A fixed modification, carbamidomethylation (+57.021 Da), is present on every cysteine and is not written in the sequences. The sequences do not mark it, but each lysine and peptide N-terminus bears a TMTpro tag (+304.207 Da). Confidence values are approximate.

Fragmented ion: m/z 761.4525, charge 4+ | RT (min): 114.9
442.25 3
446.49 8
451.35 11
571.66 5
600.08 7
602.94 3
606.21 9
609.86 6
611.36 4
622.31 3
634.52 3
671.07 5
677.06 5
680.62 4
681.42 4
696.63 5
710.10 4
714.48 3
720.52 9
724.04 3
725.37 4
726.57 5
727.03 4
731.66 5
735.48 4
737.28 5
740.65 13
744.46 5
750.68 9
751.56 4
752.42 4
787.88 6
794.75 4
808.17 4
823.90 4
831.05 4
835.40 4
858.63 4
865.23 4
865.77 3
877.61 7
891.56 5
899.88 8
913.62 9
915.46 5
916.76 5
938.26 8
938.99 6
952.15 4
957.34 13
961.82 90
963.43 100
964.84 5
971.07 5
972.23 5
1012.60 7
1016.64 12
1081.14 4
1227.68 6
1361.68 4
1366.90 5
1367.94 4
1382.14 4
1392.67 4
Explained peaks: 451.35 = y1; 1012.60 = y3; 606.21 = y7^3; 622.31 = b3; 1227.68 = b8; 899.88 = y7-H2O^2; 957.34 = y8-H2O^2
Leading candidate: AFVEFLTDEIKEEKK
Chance of being right: 90%
Alternatives: none found
PTMs: only the fixed ones; Formula: C116[13C]28H232N22[15N]8O39; Calculated monoisotopic mass: 3041.7795 Da; Matched intensity: 11%; Bonds covered: 4 of 14; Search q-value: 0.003; Protein match: Complement component 1 Q subcomponent-binding protein, mitochondrial (C1qbp, O35658); Position in protein: 78-92; Species: Mus musculus; Observed mass: 3041.781 Da

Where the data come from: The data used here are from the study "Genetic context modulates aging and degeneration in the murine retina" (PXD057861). The sample was prepared from Mus musculus. Experimental condition: material: retina; mixed conditions: nine mouse strains at 4, 12 and 18 months, both sexes, plus pooled carrier channel. The sample was digested using trypsin. Acquisition details: instrument Orbitrap Eclipse, fragmentation CID. Fragments were measured at unit resolution, so match them within 0.5 m/z.